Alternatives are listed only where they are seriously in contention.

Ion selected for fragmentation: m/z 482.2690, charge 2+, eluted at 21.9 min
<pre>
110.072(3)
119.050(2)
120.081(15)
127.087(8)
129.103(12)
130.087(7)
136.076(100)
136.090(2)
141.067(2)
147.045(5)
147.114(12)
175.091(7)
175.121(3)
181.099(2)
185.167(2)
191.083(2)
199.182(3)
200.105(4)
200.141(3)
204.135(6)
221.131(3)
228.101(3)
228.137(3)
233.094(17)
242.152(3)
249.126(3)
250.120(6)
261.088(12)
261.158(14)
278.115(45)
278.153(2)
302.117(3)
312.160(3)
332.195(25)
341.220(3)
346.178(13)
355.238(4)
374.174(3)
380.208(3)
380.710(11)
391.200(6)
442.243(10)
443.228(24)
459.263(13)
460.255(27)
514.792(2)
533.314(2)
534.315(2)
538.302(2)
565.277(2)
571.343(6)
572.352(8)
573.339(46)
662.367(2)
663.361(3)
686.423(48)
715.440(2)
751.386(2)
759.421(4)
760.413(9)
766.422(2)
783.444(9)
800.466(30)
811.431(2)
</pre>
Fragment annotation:
147.114 → y1 +K
204.135 → y2 +G
261.158 → y3 +G
332.195 → y4 +A
460.255 → y5 +Q
573.339 → y6 +L
686.423 → y7 +L
800.466 → y8 +N
278.115 → b2 +YN
391.200 → b3 +L
129.103 → y1-H2O
130.087 → y1-NH3
443.228 → y5-NH3
783.444 → y8-NH3
261.088 → b2-NH3
374.174 → b3-NH3
250.120 → a2
200.105 → internal-QA
200.141 → internal-NL-CO
228.137 → internal-NL
242.152 → internal-LQ
341.220 → internal-NLL
355.238 → internal-LLQ
136.076 → imm. Y
Suggested sequence: YNLLQAGGK
Probability correct: 99%
Runners-up: nothing close
PTMs: none | Formula: C43H70N12O13 | Precursor error: +5.1 ppm | Bond coverage: 8 of 8 | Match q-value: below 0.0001 | From protein: Cell division protein ZapA (C3Y92_17985, A0A4P6HQP1) | Protein positions: 35-43 | Residues whose order the peaks leave open: none

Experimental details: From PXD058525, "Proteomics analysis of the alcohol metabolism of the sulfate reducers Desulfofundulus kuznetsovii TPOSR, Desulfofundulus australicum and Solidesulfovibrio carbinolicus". Sample details: material: cells; genotype: wild type; treatment: electron donor: methanol; dose: 20 mM; medium: sulfate basal medium with cobalt and vitamin B12; time: mid-exponential phase. Digest: trypsin. MS/MS on Orbitrap Exploris 480, fragmentation by HCD.